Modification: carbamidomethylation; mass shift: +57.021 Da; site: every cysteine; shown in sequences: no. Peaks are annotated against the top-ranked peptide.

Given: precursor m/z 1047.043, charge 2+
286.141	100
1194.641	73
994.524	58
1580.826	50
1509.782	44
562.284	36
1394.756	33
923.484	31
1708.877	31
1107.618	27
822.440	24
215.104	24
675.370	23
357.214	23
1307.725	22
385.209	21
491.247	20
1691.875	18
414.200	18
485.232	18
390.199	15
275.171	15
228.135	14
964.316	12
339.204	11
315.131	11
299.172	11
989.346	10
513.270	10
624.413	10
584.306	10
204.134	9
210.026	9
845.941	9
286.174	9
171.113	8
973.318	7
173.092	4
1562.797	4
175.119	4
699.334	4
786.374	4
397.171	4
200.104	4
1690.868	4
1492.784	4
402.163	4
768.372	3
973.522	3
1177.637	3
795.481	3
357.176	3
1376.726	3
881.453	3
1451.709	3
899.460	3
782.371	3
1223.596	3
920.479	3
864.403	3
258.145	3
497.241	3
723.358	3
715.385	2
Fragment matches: b3 at 286.14 | y12 at 1194.64 | y10 at 994.52 | y16 at 1580.83 | y15 at 1509.78 | y6 at 562.28 | y14 at 1394.76 | y9 at 923.48 | y17 at 1708.88 | y11 at 1107.62 | y8 at 822.44 | b2 at 215.10 | y7 at 675.37 | a4 at 357.21 | y13 at 1307.73 | b4 at 385.21 | y5 at 491.25 | y17-NH3 at 1691.88 | DAVQ internal at 414.20 | y4 at 390.20 | y3 at 275.17 | VQ internal at 228.14 | QAD internal at 315.13 | AVQ internal at 299.17 | b5 at 513.27 | b6 at 584.31 | y2 at 204.13 | y17-H2O²⁺ at 845.94 | AV internal at 171.11 | AT internal at 173.09 | y16-H2O at 1562.80 | b7 at 699.33 | b8 at 786.37 | QA internal at 200.10 | y17-H2O at 1690.87 | QADS internal at 402.16 | b9 at 899.46 | a3 at 258.15
Candidate sequences: {"VDAVQADSLSLATFLATDAGK": 0.99}
Modifications: none | Molecular formula: C91H149N23O33 | Explained intensity: 85% | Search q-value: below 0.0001 | Order taken from the database: V1-D2, G20-K21

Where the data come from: Digestion protease: trypsin. Run on Q Exactive.